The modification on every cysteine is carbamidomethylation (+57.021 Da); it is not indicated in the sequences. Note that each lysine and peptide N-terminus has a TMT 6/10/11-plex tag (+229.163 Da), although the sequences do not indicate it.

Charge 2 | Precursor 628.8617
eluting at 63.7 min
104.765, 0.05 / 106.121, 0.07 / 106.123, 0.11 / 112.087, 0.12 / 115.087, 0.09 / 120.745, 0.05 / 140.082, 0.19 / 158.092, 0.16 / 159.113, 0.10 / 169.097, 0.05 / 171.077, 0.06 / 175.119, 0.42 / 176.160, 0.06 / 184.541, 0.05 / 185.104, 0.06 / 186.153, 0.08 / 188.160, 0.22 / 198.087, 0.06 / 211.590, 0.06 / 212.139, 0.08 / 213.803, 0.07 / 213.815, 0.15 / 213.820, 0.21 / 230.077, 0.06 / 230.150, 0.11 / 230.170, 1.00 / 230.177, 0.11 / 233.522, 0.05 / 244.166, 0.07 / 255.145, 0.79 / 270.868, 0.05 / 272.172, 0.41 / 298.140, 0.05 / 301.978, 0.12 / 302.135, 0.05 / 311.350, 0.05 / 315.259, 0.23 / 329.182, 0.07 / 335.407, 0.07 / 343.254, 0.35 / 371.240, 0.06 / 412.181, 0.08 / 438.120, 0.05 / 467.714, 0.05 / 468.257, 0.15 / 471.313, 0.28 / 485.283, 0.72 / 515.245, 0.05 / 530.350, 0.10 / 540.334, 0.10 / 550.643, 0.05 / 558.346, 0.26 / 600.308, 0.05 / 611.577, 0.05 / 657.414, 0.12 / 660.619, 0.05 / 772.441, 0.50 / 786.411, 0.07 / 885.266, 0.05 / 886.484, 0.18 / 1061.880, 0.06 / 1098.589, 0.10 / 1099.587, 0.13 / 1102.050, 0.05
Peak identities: 112.087 = R-17 immonium, 158.092 = y1-17, 175.119 = y1, 230.077 = int DN, 230.170 = intact tag, 255.145 = y2-17, 272.172 = y2, 302.135 = int SVD, 315.259 = a1, 343.254 = b1, 371.240 = y3, 468.257 = y4-17, 471.313 = b2, 485.283 = y4, 530.350 = a3, 540.334 = b3-18, 558.346 = b3, 600.308 = y5, 657.414 = b4, 772.441 = b5, 786.411 = y7, 886.484 = b6
Peptide call: LQSVDNVPR - confident
Modified residues: only the fixed ones
Precursor error: +0.1 ppm
Backbone bonds with an ion: 8 of 8
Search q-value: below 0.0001
Order not shown by the fragments: none

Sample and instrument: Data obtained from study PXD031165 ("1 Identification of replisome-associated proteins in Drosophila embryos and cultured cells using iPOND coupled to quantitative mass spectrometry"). The material is from Drosophila melanogaster. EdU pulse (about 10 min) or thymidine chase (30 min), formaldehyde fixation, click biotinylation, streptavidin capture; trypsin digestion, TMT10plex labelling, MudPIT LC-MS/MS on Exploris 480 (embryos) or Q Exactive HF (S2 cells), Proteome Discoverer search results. Recorded for this sample: material: whole embryos; time: 3-5 h after egg laying (post-MZT); extract: iPOND streptavidin pull-down of EdU-labelled nascent chromatin; multiplexed conditions: EdU pulse and thymidine chase replicates. Proteolysis was carried out with trypsin. These are HCD spectra.